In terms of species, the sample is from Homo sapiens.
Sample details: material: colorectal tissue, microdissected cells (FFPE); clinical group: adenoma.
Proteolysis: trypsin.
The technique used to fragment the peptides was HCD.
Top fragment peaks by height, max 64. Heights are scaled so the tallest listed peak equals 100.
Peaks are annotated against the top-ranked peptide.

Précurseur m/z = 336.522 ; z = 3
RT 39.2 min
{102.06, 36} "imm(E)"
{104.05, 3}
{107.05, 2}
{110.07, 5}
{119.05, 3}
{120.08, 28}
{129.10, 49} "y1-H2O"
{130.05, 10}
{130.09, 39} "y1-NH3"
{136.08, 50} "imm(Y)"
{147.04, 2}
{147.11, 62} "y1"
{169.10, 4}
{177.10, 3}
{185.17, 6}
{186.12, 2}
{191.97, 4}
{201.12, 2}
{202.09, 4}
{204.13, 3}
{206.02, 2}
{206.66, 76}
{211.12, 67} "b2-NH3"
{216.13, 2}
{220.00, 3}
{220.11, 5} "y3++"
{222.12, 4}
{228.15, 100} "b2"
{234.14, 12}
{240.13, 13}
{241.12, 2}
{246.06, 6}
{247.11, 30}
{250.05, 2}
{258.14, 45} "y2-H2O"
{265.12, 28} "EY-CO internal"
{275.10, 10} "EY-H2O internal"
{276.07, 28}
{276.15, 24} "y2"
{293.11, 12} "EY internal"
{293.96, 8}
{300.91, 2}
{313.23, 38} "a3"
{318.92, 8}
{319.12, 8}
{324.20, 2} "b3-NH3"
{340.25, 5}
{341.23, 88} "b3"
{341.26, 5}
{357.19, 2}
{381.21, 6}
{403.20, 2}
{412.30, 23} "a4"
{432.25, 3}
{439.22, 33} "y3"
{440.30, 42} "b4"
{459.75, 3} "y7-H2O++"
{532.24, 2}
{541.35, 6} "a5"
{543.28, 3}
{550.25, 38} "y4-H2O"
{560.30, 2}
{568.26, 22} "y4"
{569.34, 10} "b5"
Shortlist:
  ARIVEYEK - confident
Modifications: none
Monoisotopic mass: 1006.5447 Da
Intensity explained: 72%
Source protein: ATP synthase peripheral stalk subunit d, mitochondrial (ATP5PD, O75947)
Taxon: Homo sapiens
Precursor neutral mass: 1006.544 Da